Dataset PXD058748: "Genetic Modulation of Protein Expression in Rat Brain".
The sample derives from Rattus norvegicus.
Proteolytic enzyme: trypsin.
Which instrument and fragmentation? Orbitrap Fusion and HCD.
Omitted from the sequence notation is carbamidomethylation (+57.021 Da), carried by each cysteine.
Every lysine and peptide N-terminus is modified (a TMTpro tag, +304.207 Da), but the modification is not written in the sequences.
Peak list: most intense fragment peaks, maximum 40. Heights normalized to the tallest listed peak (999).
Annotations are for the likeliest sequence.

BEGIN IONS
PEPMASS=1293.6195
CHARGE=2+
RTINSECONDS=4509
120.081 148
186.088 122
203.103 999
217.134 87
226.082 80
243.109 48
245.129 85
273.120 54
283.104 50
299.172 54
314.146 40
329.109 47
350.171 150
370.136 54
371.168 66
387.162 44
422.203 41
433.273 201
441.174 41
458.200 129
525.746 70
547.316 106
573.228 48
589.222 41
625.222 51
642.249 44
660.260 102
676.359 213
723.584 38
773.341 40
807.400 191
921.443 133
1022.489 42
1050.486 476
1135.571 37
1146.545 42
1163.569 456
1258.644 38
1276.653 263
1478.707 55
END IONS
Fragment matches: 203.10 [y2]; 350.17 [y3]; 433.27 [b1]; 547.32 [b2]; 676.36 [b3]; 807.40 [b4]; 921.44 [b5]; 1050.49 [b6]; 1163.57 [b7]; 1276.65 [b8]; 1478.71 [b10]; 1146.55 [b7-NH3]; 1258.64 [b8-H2O]; 1022.49 [a6]; 1135.57 [a7]; 186.09 [internal GQ]; 217.13 [internal FP-CO]; 243.11 [internal QN]; 245.13 [internal FP]; 273.12 [internal SGQ]; 299.17 [internal NAI]; 314.15 [internal QNA]; 371.17 [internal GQNA]; 387.16 [internal SGQN]; 120.08 [imm F]
Sequences that fit:
1) QNEMNELISDSGQNAITSFPS (0.99)
Modifications: only the fixed ones | Explained intensity: 83% | Cleavages seen: 11 of 20 | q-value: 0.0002 | Observed mass: 2585.224 Da | Order taken from the database: S9-D10, S11-S18, P20-S21